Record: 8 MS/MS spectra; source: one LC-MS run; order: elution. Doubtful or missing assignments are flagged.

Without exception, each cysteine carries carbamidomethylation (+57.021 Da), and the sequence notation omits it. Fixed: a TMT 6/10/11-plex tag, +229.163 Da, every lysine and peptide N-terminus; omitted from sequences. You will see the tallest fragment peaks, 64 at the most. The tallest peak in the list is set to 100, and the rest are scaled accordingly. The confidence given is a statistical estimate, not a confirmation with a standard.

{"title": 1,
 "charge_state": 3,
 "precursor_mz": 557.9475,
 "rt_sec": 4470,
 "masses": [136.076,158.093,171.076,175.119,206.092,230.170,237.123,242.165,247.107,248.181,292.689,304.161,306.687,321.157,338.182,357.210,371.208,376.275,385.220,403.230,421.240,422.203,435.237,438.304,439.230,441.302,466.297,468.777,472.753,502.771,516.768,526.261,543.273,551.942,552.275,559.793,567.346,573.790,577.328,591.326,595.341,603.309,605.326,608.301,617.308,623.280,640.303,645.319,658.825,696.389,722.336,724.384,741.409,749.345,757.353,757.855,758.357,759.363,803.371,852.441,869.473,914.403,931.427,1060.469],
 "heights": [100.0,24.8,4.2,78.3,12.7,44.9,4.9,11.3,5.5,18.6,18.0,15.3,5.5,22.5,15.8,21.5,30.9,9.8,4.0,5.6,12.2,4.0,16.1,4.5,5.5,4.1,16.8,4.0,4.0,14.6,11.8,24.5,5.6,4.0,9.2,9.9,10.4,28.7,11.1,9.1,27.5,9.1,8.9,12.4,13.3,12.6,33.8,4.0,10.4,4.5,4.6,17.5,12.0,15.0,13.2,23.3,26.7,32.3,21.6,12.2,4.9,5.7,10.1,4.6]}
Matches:
1) PREEQYNSTYR - firm
Precursor error: -0.5 ppm
Peak annotations: 136.076 [imm(Y)] | 175.119 [y1] | 230.170 [whole tag] | 640.303 [y5] | 371.208 [b4²⁺] | 573.790 [b7²⁺] | 595.341 [b3-NH3] | 158.093 [y1-NH3] | 526.261 [y4] | 321.157 [y2-NH3] | 803.371 [y6] | 724.384 [b4-NH3] | 466.297 [b2-NH3] | 435.237 [b5²⁺] | 338.182 [y2] | 617.308 [b8²⁺] | 623.280 [y5-NH3] | 608.301 [b8-H2O²⁺] | 852.441 [b5-NH3] | 741.409 [b4] | 516.768 [b6²⁺] | 242.165 [b2²⁺] | 658.825 [b9-H2O²⁺] | 931.427 [y7] | 552.275 [p-NH3³⁺] | 914.403 [y7-NH3] | 439.230 [y3] | 306.687 [b3²⁺] | 869.473 [b5] | 1060.469 [y8] | 422.203 [y3-NH3] | 551.942 [p-H2O³⁺]

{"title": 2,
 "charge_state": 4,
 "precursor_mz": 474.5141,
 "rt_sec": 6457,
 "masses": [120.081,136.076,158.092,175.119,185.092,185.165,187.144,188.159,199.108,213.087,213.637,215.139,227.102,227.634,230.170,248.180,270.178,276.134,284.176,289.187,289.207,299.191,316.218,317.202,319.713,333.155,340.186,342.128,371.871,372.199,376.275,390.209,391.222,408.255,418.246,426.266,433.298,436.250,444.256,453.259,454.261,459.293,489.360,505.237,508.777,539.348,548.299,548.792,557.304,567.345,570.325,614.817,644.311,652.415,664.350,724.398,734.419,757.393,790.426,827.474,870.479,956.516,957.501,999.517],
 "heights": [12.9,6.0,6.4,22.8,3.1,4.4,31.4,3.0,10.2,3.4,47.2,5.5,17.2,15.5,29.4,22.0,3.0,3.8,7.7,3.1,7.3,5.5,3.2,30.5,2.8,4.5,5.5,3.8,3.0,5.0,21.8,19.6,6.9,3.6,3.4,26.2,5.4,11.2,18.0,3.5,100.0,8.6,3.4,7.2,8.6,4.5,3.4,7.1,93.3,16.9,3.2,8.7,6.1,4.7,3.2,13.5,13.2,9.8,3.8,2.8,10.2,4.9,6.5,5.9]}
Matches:
1) SHLVDPEILRDQSR with an M+1 precursor - firm
Peak annotations: 454.261 [b2] | 557.304 [y9²⁺] | 317.202 [b1] | 230.170 [whole tag] | 426.266 [a2] | 175.119 [y1] | 390.209 [y3] | 444.256 [y7²⁺] | 227.102 [internal PE] | 567.345 [b3] | 227.634 [b2²⁺] | 724.398 [internal PEILRD] | 436.250 [b2-H2O] | 199.108 [internal PE-CO] | 870.479 [y7-NH3] | 757.393 [y6-NH3] | 614.817 [y10²⁺] | 508.777 [y8²⁺] | 284.176 [b3²⁺] | 289.207 [a1] | 505.237 [y4] | 548.792 [y9-NH3²⁺] | 391.222 [b5²⁺] | 158.092 [y1-NH3] | 644.311 [y5-NH3] | 999.517 [y8-NH3] | 340.186 [internal PEI] | 372.199 [y3-H2O] | 539.348 [a3] | 342.128 [internal DPE] | 213.087 [internal DP] | 548.299 [y9-H2O²⁺] | 664.350 [y11²⁺] | 185.092 [internal DP-CO] | 371.871 [y9³⁺]

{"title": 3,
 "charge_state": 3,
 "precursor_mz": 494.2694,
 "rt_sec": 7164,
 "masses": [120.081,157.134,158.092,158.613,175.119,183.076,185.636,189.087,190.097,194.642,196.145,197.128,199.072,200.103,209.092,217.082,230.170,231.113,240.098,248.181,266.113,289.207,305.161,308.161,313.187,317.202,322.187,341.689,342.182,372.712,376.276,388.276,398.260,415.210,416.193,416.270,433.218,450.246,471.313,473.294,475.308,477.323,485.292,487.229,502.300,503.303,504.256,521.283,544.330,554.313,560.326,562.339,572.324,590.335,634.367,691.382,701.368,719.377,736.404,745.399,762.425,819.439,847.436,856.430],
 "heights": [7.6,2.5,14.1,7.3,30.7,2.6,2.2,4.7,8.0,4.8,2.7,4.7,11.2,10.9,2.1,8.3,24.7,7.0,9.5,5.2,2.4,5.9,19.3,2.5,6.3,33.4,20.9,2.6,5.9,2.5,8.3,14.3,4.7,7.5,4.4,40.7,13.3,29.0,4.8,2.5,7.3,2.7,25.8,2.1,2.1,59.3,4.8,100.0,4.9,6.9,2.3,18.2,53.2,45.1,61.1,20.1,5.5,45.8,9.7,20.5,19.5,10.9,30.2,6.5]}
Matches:
1) SVSSEQLAQFR - firm
Precursor error: -1.4 ppm
Peak annotations: 521.283 [y4] | 634.367 [y5] | 503.303 [b3] | 572.324 [b4-H2O] | 719.377 [b5] | 590.335 [b4] | 416.270 [b2] | 317.202 [b1] | 175.119 [y1] | 847.436 [b6] | 450.246 [y3] | 485.292 [b3-H2O] | 230.170 [whole tag] | 322.187 [y2] | 745.399 [y6-NH3] | 691.382 [a5] | 762.425 [y6] | 305.161 [y2-NH3] | 562.339 [a4] | 388.276 [a2] | 158.092 [y1-NH3] | 433.218 [y3-NH3] | 199.072 [internal SE-H2O] | 819.439 [a6] | 200.103 [internal AQ] | 217.082 [internal SE] | 120.081 [imm(F)] | 475.308 [a3] | 313.187 [internal QLA] | 289.207 [a1] | 701.368 [b5-H2O] | 504.256 [y4-NH3] | 398.260 [b2-H2O] | 189.087 [internal SE-CO]

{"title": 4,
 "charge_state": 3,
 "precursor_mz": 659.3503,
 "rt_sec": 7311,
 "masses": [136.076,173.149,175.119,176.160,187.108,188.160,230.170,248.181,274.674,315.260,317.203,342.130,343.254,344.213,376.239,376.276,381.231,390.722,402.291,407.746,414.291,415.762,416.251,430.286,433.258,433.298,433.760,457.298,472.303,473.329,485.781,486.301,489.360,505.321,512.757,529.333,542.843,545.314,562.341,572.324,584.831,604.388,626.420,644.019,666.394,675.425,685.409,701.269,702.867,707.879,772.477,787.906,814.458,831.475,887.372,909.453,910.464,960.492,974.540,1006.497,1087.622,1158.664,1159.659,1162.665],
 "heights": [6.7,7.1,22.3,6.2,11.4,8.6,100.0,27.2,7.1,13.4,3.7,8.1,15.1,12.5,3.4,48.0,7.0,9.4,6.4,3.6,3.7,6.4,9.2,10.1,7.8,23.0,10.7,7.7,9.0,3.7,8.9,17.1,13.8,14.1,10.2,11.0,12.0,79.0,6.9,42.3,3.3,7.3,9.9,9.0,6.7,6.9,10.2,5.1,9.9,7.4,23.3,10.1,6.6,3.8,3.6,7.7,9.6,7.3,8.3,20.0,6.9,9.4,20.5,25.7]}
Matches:
1) NLDIERPTYT(+27.99)NLNR - fair
2) NLDIERPT(+27.99)YTNLNR - speculative
Same sequence; the site is what is uncertain.
Peak annotations under the best match: 230.170 [whole tag] | 572.324 [b3] | 175.119 [y1] | 1006.497 [y8] | 344.213 [b1] | 685.409 [b4] | 787.906 [b11²⁺] | 702.867 [y11²⁺] | 485.781 [b6²⁺] | 457.298 [b2] | 136.076 [imm(Y)] | 814.458 [b5] | 584.831 [b8²⁺]

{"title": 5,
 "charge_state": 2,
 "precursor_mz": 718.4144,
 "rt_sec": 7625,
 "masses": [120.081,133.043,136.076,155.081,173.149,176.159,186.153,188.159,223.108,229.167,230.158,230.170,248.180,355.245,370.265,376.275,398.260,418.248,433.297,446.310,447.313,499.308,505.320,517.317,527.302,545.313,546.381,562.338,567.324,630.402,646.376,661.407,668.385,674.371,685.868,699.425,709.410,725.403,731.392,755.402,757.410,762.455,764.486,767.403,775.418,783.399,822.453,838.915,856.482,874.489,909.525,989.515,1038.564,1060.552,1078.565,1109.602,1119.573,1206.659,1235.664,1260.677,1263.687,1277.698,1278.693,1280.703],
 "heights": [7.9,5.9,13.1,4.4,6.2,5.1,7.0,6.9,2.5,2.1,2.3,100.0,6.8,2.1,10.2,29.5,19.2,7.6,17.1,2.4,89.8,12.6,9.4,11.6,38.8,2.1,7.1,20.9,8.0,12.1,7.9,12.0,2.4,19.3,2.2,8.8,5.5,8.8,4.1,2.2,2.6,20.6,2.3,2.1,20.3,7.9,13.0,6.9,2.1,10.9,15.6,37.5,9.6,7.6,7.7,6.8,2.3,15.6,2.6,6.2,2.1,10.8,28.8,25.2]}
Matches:
1) PAEFTVDAK - firm
Precursor error: +1.3 ppm
Peak annotations: 230.170 [whole tag] | 447.313 [y2] | 527.302 [b3] | 989.515 [b7] | 376.275 [y1] | 562.338 [y3] | 762.455 [y5] | 775.418 [b5] | 674.371 [b4] | 398.260 [b2] | 909.525 [y6] | 499.308 [a3] | 661.407 [y4] | 874.489 [b6] | 370.265 [a2] | 1038.564 [y7] | 646.376 [a4] | 120.081 [imm(F)] | 1060.552 [b8] | 1109.602 [y8] | 709.410 [p-H2O²⁺] | 757.410 [b5-H2O] | 856.482 [b6-H2O] | 545.313 [y3-NH3]

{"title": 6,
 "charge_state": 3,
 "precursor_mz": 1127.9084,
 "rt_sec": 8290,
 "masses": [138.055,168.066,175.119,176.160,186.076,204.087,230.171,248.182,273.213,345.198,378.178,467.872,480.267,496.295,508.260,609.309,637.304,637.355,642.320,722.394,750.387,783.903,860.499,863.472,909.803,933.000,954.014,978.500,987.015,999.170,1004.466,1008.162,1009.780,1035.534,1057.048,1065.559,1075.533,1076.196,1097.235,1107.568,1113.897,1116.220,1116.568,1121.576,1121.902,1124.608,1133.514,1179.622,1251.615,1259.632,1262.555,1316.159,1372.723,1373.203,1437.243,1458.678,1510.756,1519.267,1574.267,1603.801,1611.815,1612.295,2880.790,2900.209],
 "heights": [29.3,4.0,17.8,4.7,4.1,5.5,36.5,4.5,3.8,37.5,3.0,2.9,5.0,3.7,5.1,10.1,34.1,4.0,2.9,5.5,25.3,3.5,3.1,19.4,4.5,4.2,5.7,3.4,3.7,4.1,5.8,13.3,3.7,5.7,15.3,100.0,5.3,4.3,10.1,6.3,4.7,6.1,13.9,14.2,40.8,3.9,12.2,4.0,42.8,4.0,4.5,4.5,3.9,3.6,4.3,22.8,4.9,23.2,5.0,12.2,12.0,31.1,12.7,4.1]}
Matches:
1) DYELLCLDGTRKPVEEYANCHLAR with an M+1 precursor - firm
Peak annotations: 1065.559 [y16²⁺] | 1251.615 [b8] | 1121.902 [p-NH3³⁺] | 345.198 [b1] | 230.171 [whole tag] | 637.304 [b3] | 750.387 [b4] | 1458.678 [y12] | 863.472 [b5] | 175.119 [y1] | 1057.048 [y16-NH3²⁺] | 1121.576 [p-H2O³⁺] | 1133.514 [y9] | 1603.801 [b23²⁺] | 609.309 [a3] | 1004.466 [y8] | 722.394 [a4] | 508.260 [b2] | 480.267 [a2] | 1262.555 [y10] | 1316.159 [y20²⁺] | 1437.243 [y22²⁺] | 1179.622 [y18²⁺] | 1259.632 [y19²⁺] | 1124.608 [b15²⁺] | 1372.723 [y21²⁺] | 496.295 [y4]

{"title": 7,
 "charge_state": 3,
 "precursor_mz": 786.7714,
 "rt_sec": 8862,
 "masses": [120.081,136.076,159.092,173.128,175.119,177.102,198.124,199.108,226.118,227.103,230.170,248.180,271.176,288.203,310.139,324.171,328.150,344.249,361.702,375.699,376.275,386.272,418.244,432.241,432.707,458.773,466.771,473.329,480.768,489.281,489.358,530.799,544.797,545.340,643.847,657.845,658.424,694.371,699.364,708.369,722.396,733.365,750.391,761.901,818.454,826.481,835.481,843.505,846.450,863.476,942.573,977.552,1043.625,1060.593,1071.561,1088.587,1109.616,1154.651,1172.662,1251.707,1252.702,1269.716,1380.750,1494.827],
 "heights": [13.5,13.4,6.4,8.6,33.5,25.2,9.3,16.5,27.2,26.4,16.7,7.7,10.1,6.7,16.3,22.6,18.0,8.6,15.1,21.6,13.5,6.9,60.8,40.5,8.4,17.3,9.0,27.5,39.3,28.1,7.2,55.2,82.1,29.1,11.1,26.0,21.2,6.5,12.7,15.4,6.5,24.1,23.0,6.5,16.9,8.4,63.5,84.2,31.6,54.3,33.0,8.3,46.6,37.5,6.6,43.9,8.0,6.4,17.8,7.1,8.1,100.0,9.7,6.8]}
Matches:
1) RFCGLPQPETVGQLGTVLR with an M+1 precursor - firm
Peak annotations: 1269.716 [y12] | 843.505 [y8] | 544.797 [b7²⁺] | 835.481 [a5] | 863.476 [b5] | 1043.625 [y10] | 1088.587 [b7] | 432.241 [b5²⁺] | 480.768 [b6²⁺] | 1060.593 [a7] | 175.119 [y1] | 942.573 [y9] | 846.450 [b5-NH3] | 545.340 [y5] | 226.118 [internal PQ] | 227.103 [internal PE] | 657.845 [b9²⁺] | 733.365 [b4-NH3] | 750.391 [b4] | 375.699 [b4²⁺] | 658.424 [y6] | 328.150 [internal PET] | 1172.662 [y11] | 230.170 [whole tag] | 199.108 [internal PE-CO] | 310.139 [internal PET-H2O] | 708.369 [b10²⁺] | 120.081 [imm(F)] | 699.364 [b10-H2O²⁺] | 271.176 [y2-NH3] | 1380.750 [y13-NH3] | 198.124 [internal PQ-CO] | 826.481 [y8-NH3] | 1252.702 [y12-H2O iso1] | 1251.707 [y12-H2O] | 386.272 [b1] | 1494.827 [y14] | 288.203 [y2] | 1071.561 [b7-NH3] | 722.396 [a4] | 1154.651 [y11-H2O]

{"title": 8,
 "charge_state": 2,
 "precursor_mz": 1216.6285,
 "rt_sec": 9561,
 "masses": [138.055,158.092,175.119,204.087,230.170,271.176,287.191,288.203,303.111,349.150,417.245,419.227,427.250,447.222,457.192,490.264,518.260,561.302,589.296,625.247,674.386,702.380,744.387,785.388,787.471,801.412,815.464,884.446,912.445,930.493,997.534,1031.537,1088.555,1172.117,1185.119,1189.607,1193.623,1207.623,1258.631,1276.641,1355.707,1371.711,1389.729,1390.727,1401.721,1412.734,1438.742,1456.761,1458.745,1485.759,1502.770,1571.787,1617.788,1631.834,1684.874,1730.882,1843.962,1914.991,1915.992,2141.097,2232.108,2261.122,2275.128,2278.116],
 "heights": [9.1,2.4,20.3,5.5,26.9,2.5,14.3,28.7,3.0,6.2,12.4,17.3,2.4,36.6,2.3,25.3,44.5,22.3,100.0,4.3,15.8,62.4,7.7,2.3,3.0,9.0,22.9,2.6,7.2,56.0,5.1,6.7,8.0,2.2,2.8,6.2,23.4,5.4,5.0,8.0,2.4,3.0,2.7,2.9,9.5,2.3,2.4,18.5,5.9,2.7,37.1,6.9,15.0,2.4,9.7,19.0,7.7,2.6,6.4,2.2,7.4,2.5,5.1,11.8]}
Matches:
1) GCAAILDTGTSLIT(+27.99)GPTEEIR - good
Precursor error: -1.8 ppm
Peak annotations: 589.296 [b4] | 702.380 [b5] | 930.493 [b7] | 518.260 [b3] | 1502.770 [y14] | 447.222 [b2] | 288.203 [y2] | 230.170 [whole tag] | 490.264 [a3] | 815.464 [b6] | 561.302 [a4] | 175.119 [y1] | 1730.882 [y16] | 419.227 [a2] | 674.386 [a5] | 1617.788 [y15] | 287.191 [b1] | 417.245 [y3] | 1401.721 [y13] | 801.412 [y7] | 1276.641 [b11] | 1088.555 [b9] | 744.387 [y6] | 1843.962 [y17] | 912.445 [y8-H2O] | 1031.537 [b8] | 1189.607 [b10] | 1207.623 [p-H2O²⁺] | 1258.631 [b11-H2O] | 303.111 [internal CAA] | 787.471 [a6] | 1371.711 [b12-H2O] | 1390.727 [b12 iso1] | 1389.729 [b12] | 1914.991 [y18] | 271.176 [y2-NH3] | 158.092 [y1-NH3] | 457.192 [internal PTEE]

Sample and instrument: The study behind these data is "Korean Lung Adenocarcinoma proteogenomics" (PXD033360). The sample analysed here came from Homo sapiens. Experimental condition: material: lung tissue; clinical group: never-smoker lung adenocarcinoma without EGFR or ALK alteration; extract: tryptic peptides, high-pH reversed-phase fraction, global proteome; fraction: 10. Peptides were generated by digestion with trypsin. Which instrument and fragmentation? Q Exactive and HCD.